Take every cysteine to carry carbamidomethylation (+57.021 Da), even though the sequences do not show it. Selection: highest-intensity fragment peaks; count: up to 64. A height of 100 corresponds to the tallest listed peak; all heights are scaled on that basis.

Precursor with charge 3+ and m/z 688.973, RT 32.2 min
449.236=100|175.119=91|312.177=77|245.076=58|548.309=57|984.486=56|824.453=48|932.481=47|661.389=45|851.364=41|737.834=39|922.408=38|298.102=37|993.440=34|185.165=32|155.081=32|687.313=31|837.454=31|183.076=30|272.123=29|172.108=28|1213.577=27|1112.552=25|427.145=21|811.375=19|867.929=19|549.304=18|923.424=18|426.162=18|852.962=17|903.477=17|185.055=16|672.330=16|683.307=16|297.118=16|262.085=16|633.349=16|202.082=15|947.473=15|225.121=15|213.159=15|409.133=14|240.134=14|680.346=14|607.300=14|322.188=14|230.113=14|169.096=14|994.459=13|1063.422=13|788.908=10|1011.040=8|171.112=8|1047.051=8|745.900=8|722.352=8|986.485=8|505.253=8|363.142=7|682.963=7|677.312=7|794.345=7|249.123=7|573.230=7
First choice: QADEFTCTQCYLVHHR
Certainty: firm
Mods: only the fixed ones
Elemental formula: C87H129N27O28S2
Intensity explained: 62%
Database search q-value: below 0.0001
Source protein: dUTPase (FRAAL2122, Q0RNW5)
Position in protein: 66-81
Organism: Frankia alni
Neutral mass: 2063.897 Da
Order not shown by the fragments: Q1-E4
Fragment assignments: [(175.119, "y1+"), (312.177, "y2+"), (449.236, "y3+"), (225.121, "y3++"), (548.309, "y4+"), (661.389, "y5+"), (824.453, "y6+"), (984.486, "y7+"), (1112.552, "y8+"), (1213.577, "y9+"), (607.300, "y9++"), (687.313, "y10++"), (737.834, "y11++"), (811.375, "y12++"), (183.076, "b2-NH3+"), (297.118, "b3-H2O+"), (298.102, "b3-NH3+"), (426.162, "b4-H2O+"), (427.145, "b4-NH3+"), (573.230, "b5-H2O+"), (1063.422, "b9-H2O+"), (172.108, "a2+"), (682.963, "precursor-H2O+++"), (683.307, "precursor-NH3+++"), (185.165, "internal LV-CO"), (213.159, "internal LV"), (230.113, "internal TQ"), (245.076, "internal DE"), (249.123, "internal FT"), (262.085, "internal TC")]

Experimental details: The sample was taken from Frankia alni ACN14a. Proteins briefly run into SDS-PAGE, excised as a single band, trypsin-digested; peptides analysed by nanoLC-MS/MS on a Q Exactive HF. Sample conditions: strain: ACN14a. The peptides result from digestion with trypsin.